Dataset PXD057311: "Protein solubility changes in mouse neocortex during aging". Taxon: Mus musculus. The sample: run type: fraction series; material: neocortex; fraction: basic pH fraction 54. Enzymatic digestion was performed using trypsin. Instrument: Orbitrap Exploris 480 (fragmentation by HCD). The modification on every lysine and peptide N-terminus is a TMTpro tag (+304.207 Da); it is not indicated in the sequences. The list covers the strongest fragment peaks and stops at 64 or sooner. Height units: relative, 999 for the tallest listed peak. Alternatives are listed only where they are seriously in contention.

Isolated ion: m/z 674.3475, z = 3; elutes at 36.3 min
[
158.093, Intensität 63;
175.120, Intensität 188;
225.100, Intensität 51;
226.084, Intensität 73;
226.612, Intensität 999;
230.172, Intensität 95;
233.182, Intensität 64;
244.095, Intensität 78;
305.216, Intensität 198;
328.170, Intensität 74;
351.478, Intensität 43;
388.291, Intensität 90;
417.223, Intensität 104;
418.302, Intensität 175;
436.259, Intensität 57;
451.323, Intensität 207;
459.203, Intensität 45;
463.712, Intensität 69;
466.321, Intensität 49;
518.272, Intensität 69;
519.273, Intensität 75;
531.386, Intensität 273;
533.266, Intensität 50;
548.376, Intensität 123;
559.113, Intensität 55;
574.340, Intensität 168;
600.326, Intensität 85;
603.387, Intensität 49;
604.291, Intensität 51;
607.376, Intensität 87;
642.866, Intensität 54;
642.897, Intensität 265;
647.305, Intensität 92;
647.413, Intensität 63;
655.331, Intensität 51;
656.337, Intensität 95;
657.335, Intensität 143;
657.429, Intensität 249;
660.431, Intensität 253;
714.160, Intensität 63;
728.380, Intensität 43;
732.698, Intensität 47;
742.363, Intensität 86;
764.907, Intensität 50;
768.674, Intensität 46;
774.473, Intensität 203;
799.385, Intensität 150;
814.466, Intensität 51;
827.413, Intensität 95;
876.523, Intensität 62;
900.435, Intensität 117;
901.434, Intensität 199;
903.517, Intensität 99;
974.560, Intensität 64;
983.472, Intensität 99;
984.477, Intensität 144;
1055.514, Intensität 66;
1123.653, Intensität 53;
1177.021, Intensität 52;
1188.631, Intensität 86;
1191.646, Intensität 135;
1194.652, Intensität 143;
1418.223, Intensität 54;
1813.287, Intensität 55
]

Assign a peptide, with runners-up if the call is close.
{"LLENEAM[Oxidation]TGSHTQNR": "99%"}

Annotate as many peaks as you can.
158.093,y1-NH3
175.120,y1
305.216,intact tag
328.170,y5^2
417.223,y3
418.302,b1
518.272,y4
531.386,b2
655.331,y5
660.431,b3
742.363,y6
774.473,b4
799.385,y7
900.435,y8
903.517,b5
974.560,b6
983.472,y9-CH4SO